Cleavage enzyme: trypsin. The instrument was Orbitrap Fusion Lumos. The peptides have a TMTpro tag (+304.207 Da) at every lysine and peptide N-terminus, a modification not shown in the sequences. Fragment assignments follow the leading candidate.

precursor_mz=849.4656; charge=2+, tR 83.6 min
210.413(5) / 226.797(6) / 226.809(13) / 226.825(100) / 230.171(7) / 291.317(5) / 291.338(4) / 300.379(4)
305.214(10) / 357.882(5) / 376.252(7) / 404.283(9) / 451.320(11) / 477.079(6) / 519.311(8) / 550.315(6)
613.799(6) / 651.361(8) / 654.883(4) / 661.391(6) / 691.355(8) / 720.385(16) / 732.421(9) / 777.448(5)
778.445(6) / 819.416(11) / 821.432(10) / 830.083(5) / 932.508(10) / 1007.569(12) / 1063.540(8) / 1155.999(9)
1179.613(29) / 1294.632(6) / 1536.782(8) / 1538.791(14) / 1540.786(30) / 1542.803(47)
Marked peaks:
y8 1007.569
y10 1179.613
y11 1294.632
b1 404.283
b2 519.311
b4 691.355
b5 819.416
b6 932.508
b7 1063.540
tag ion 305.214
Interpretation: VDGDQIMYIIAR
Posterior probability: 99%
Modified residues: only the fixed ones; Elemental formula: C69[13C]7H125N17[15N]2O22S; Theoretical neutral mass: 1696.9143 Da; Error: +1.4 ppm; Matched intensity: 23%; Backbone bonds with an ion: 6 of 11; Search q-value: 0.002; Observed mass: 1696.917 Da; Stretches of unproven order: G3-D4, Y8-R12